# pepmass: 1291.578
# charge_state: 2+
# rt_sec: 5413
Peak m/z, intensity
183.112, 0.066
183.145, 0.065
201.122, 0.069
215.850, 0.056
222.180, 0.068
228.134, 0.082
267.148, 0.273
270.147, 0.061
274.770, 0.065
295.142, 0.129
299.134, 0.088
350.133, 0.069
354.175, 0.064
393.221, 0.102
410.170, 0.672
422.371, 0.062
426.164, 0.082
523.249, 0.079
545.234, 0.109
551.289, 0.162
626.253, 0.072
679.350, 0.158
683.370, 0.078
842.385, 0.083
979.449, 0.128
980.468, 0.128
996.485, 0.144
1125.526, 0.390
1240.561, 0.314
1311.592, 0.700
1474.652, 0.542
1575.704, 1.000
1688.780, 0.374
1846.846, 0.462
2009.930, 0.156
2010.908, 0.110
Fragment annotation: 228.134 VQ internal; 267.148 a2; 295.142 b2; 350.133 YAD internal; 393.221 y3; 410.170 b3; 426.164 FDY internal; 551.289 y5; 679.350 y6; 979.449 y8-NH3; 996.485 y8; 1125.526 y9; 1240.561 y10; 1311.592 y11; 1474.652 y12; 1575.704 y13; 1688.780 y14; 1846.846 y16; 2009.930 y17
Best hit: FFDYYGTLTYADEW(+31.99)VQSAFAR [highly likely, 90%]
Formula: C122H160N26O37
Calculated mass: 2581.1438 Da
Explained intensity: 82%
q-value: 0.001
Taxon: Phaeodactylum tricornutum
Precursor neutral mass: 2581.141 Da

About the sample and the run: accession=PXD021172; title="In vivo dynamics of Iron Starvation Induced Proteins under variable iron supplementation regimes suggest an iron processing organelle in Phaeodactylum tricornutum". Taxon: Phaeodactylum tricornutum. Recorded for this sample: material: cells. Digestion of the proteins employed trypsin. Spectra from Q Exactive Plus.